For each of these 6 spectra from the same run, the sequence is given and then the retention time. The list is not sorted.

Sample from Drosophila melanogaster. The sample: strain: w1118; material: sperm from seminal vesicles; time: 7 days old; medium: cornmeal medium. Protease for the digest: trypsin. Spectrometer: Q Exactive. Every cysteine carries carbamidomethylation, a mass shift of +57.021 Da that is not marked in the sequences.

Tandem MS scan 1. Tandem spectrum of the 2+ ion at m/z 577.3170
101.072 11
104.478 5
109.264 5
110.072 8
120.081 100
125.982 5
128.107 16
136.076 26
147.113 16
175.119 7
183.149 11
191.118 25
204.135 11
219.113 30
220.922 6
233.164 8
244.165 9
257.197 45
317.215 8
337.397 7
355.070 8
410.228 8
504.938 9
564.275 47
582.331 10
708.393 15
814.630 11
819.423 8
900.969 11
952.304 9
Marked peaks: 120.081 (imm F) | 219.113 (b2) | 136.076 (imm Y) | 191.118 (a2) | 147.113 (y1) | 708.393 (y6) | 101.072 (imm Q) | 204.135 (y2) | 317.215 (y3) | 819.423 (y7-NH3)
Rank 1: FAVQLDYLGK (confidence 99%)
Recorded at 70.4 min

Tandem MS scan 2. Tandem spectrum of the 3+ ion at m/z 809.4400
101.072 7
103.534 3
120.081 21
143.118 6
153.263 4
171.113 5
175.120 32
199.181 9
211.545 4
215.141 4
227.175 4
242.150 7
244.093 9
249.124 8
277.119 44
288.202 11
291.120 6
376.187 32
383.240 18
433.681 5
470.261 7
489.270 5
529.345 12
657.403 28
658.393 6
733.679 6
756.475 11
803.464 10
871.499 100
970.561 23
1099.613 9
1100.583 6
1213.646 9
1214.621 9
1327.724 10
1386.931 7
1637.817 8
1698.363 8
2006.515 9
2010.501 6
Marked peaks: 871.499 (y7) | 277.119 (b2) | 175.120 (y1) | 376.187 (b3) | 657.403 (y5) | 970.561 (y8) | 120.081 (imm F) | 529.345 (y4) | 756.475 (y6) | 288.202 (y2) | 199.181 (int(II-CO)) | 244.093 (int(DQ)) | 1213.646 (b11) | 249.124 (a2) | 242.150 (int(LQ)) | 101.072 (imm Q) | 470.261 (int(EVLQ)) | 1100.583 (b10) | 143.118 (int(GL-CO)) | 171.113 (int(GL)) | 489.270 (b4) | 227.175 (int(II))
Rank 1: FEVLQGLNAQLDQVDVQQIIR (confidence 99%)
Recorded at 91.1 min

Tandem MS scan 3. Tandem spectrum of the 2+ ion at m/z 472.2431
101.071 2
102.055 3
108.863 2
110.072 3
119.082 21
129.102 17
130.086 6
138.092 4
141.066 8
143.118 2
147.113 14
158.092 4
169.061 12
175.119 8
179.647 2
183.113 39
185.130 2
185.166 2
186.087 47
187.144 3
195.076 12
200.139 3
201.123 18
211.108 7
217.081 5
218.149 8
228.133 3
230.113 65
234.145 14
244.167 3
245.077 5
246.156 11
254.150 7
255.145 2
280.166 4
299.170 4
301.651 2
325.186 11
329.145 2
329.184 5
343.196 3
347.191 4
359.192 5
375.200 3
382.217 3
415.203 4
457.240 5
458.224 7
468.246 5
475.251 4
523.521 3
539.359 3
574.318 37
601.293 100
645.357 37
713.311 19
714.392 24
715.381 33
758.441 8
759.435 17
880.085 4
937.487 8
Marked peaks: 601.293 (y5) | 230.113 (b2) | 246.156 (y2) | 325.186 (b3-H2O) | 175.119 (y1) | 468.246 (int(QLPE)) | 158.092 (y1-NH3) | 375.200 (y3) | 343.196 (b3) | 102.055 (imm E) | 101.071 (imm Q)
Rank 1: TQLPEEAR (confidence 90%)
Likely interfering peptide: ANLAVQEAK (2+), giving 147.113 (y1) | 186.087 (b2) | 218.149 (y2) | 299.170 (b3) | 347.191 (y3) | 475.251 (y4) | 574.318 (y5) | 645.357 (y6) | 758.441 (y7)
Recorded at 34.6 min

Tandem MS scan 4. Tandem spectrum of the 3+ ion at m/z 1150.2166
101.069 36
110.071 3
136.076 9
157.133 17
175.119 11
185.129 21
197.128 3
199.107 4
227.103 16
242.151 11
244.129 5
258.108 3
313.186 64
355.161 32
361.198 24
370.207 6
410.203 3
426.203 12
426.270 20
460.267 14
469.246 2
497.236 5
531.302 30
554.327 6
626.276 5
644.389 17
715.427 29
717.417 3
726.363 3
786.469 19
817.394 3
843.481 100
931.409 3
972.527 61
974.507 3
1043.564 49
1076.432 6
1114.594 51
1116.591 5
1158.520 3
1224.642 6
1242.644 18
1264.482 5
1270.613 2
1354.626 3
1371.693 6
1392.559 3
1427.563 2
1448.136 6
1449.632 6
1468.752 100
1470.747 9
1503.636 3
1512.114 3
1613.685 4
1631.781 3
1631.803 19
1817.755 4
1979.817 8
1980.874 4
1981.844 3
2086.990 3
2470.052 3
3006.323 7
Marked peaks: 1468.752 (y14) | 843.481 (y8) | 313.186 (b3) | 972.527 (y9) | 1114.594 (y11) | 1043.564 (y10) | 355.161 (int(PEQ)) | 531.302 (y4) | 715.427 (y6) | 361.198 (y2) | 185.129 (b2) | 426.270 (b4) | 786.469 (y7) | 1631.803 (y15) | 1242.644 (y12) | 157.133 (a2) | 644.389 (y5) | 227.103 (int(PE)) | 460.267 (y3) | 175.119 (y1) | 242.151 (int(LQ)) | 136.076 (imm Y) | 3006.323 (y27-NH3) | 554.327 (b5) | 1371.693 (y13) | 370.207 (int(QLQ)) | 1224.642 (y12-H2O) | 1448.136 (y26^2+) | 626.276 (int(PEQAAE)) | 497.236 (int(PEQAA)) | 1980.874 (b17) | 199.107 (int(PE-CO)) | 1158.520 (y21^2+) | 110.071 (imm H) | 258.108 (int(EQ)) | 726.363 (y14-NH3^2+) | 1270.613 (b11)
Rank 1: ALQLQGMYEVHVDSMDYPEQAAEGAALAVWR (confidence 99%)
Recorded at 91.2 min

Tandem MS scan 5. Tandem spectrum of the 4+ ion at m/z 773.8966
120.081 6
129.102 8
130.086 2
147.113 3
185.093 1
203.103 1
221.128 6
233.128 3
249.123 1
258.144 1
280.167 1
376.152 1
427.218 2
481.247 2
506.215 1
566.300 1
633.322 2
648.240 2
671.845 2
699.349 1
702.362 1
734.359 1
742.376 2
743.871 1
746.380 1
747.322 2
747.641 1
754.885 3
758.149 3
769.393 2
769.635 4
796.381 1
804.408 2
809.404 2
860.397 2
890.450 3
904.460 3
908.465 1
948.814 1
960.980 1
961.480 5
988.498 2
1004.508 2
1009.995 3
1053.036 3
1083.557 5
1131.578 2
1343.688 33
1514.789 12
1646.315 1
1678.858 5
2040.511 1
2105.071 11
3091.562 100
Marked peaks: 2105.071 (y19) | 129.102 (y1-H2O) | 221.128 (a2) | 120.081 (imm F) | 1678.858 (y15) | 961.480 (y8) | 769.635 (prec-NH3^4+) | 904.460 (y16^2+) | 147.113 (y1) | 890.450 (y7) | 1053.036 (y19^2+) | 754.885 (y13^2+) | 1009.995 (b18^2+) | 769.393 (prec-H2O^4+) | 804.408 (y14^2+) | 860.397 (b7) | 481.247 (y8^2+) | 988.498 (b8) | 1131.578 (y10) | 633.322 (y5) | 648.240 (b5) | 130.086 (y1-NH3) | 747.322 (b6) | 1004.508 (y18^2+) | 427.218 (int(PSIE)) | 566.300 (y10^2+) | 746.380 (y13-NH3^2+) | 249.123 (b2) | 948.814 (y25^3+) | 702.362 (y19^3+) | 699.349 (b12-NH3^2+) | 258.144 (y2-NH3) | 734.359 (b13-H2O^2+)
Rank 1: TFM[Oxidation]DHVLKPSIEAVTEFGLAEKEQTQK (confidence 99%)
Recorded at 80.2 min

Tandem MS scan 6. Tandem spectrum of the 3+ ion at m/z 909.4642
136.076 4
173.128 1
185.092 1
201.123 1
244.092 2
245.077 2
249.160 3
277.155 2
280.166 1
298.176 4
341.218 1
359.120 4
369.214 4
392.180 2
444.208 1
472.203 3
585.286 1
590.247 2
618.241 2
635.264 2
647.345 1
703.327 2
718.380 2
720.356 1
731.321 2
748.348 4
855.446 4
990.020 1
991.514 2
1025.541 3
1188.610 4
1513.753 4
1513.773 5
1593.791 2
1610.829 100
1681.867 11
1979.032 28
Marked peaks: 1610.829 (y15) | 1979.032 (y19) | 1681.867 (y16) | 1513.773 (y14) | 1188.610 (y11) | 748.348 (b6) | 369.214 (int(PSLA)) | 136.076 (imm Y) | 298.176 (int(LPS)) | 855.446 (y8) | 359.120 (int(DEN)) | 472.203 (int(LDEN)) | 1025.541 (y10) | 249.160 (a2) | 618.241 (b5-NH3) | 392.180 (b3) | 718.380 (y7) | 635.264 (b5) | 731.321 (b6-NH3) | 245.077 (int(DE)) | 1593.791 (y15-NH3) | 277.155 (b2) | 244.092 (int(EN)) | 185.092 (int(PS)) | 201.123 (int(SL)) | 280.166 (int(LPS-H2O)) | 647.345 (y6) | 720.356 (a6) | 173.128 (int(SL-CO)) | 990.020 (y19^2+)
Rank 1: YLDENLPSLAPPEVYGLHANSGITR (confidence 99%)
Recorded at 76.5 min